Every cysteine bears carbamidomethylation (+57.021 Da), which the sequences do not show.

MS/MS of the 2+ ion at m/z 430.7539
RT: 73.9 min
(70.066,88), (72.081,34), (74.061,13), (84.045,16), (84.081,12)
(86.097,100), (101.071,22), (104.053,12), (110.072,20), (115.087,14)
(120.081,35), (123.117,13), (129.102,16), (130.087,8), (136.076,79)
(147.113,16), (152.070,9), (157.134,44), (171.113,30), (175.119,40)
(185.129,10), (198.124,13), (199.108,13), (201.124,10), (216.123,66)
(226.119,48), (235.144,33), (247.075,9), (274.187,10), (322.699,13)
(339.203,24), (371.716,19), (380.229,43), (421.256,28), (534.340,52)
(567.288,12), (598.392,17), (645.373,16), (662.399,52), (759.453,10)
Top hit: TPQLFVR
Probability correct: 0.99
Mods: none | Chemical formula: C40H65N11O10 | Calculated monoisotopic mass: 859.4916 Da | Mass error: +1.9 ppm | Explained intensity: 63% | Bonds covered: 6 of 6 | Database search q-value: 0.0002 | Protein's organism: Caenorhabditis elegans
Fragment annotation: imm(L/I) 86.097; imm(P) 70.066; y5 662.399; y4 534.340; PQ internal 226.119; y6²⁺ 380.229; y1 175.119; imm(F) 120.081; imm(V) 72.081; a2 171.113; y3 421.256; PQL internal 339.203; imm(Q) 101.071; y6-NH3²⁺ 371.716; imm(Q-NH3) 84.045; y5-NH3 645.373; a1 74.061; PQ-CO internal 198.124; b2 199.108; y2 274.187; y6 759.453

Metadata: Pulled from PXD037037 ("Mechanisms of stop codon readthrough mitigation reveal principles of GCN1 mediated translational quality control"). Species in the dataset: Caenorhabditis elegans and Homo sapiens. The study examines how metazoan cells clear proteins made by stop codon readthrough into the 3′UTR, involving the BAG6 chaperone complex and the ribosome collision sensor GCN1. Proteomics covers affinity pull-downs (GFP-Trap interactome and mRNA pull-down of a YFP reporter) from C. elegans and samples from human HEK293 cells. Enzyme used for proteolysis: trypsin. Instrument and fragmentation method: Q Exactive HF, HCD.